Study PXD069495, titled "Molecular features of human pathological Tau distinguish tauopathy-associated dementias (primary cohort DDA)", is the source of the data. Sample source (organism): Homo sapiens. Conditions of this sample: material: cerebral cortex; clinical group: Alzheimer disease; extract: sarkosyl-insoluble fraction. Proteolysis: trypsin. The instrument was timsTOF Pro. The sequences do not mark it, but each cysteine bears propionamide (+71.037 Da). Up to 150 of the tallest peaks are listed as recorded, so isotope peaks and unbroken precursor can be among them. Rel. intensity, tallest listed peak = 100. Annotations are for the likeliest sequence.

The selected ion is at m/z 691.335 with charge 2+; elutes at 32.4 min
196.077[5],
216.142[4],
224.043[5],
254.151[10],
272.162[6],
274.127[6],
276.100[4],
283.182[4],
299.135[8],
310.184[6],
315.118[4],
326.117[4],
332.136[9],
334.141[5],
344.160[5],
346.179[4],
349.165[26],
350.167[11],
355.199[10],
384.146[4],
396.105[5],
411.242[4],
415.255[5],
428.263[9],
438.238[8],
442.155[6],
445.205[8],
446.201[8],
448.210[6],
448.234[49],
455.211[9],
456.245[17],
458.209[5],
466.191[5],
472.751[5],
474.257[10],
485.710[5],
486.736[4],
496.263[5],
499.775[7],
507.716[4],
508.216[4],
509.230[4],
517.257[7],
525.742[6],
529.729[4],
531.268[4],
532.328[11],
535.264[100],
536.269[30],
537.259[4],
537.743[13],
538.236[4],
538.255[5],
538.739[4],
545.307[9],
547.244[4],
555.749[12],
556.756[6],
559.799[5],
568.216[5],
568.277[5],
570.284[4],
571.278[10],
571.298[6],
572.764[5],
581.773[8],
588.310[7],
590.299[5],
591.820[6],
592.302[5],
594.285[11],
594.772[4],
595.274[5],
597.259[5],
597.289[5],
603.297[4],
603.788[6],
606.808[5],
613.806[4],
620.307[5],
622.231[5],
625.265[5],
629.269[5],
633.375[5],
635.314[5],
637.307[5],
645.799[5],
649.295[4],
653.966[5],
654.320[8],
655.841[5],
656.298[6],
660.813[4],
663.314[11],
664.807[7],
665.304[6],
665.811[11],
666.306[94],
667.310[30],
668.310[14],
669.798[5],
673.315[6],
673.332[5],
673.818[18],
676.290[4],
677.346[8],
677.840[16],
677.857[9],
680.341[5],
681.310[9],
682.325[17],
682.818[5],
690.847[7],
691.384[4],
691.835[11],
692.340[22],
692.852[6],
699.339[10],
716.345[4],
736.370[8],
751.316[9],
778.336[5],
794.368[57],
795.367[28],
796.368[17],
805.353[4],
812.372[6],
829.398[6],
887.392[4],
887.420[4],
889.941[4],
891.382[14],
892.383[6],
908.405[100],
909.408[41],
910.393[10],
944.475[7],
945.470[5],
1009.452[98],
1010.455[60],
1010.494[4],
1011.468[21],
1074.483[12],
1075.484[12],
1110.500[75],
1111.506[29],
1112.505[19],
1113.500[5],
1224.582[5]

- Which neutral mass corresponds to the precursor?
  1380.655 Da, i.e. (m/z − 1.00728) × 2.

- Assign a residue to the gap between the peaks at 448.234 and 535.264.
  gap=87.030; residue=serine (S); residue mass=87.032

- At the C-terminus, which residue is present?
  Arginine, written R.

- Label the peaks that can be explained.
  254.15 b3-H2O, 272.16 b3, 332.14 y2-NH3, 349.17 y2, 350.17 y2 iso1, 355.20 b4-H2O, 445.21 int TTNQ, 446.20 y7-NH3 2+, 448.23 y3, 456.25 b5-H2O, 474.26 b5, 517.26 y4-H2O, 535.26 y4, 536.27 y4 iso1, 547.24 y9-NH3 2+, 555.75 y9 2+, 570.28 b6-H2O, 571.28 b6-NH3, 588.31 b6, 603.30 y10-H2O 2+, 603.79 y10-NH3 2+, 654.32 y11-NH3 2+, 666.31 y5, 667.31 y5 iso1, 668.31 y5 iso2, 682.33 p-H2O 2+, 682.82 p-NH3 2+, 699.34 b7-NH3, 716.35 b7, 794.37 y6, 795.37 y6 iso1, 796.37 y6 iso2, 829.40 b8-H2O, 891.38 y7-NH3, 892.38 y7-NH3 iso1, 908.41 y7, 909.41 y7 iso1, 1009.45 y8, 1010.46 y8 iso1, 1110.50 y9, 1111.51 y9 iso1, 1112.51 y9 iso2, 1113.50 y9 iso3

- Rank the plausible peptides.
  1. GTLTTNQMSVCR	almost certain

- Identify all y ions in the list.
  y2, y3, y4, y5, y6, y7, y8 and y9.

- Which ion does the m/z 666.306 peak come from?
  The peak at m/z 666.306 belongs to y5, i.e. the last 5 residues (MSVCR), charge 1+.

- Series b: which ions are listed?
  b3, b5, b6 and b7.

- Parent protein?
  Sarcoplasmic/endoplasmic reticulum calcium ATPase 2 (ATP2A2, P16615), residues 354 to 365; the same sequence is also encoded elsewhere (other genes: 1).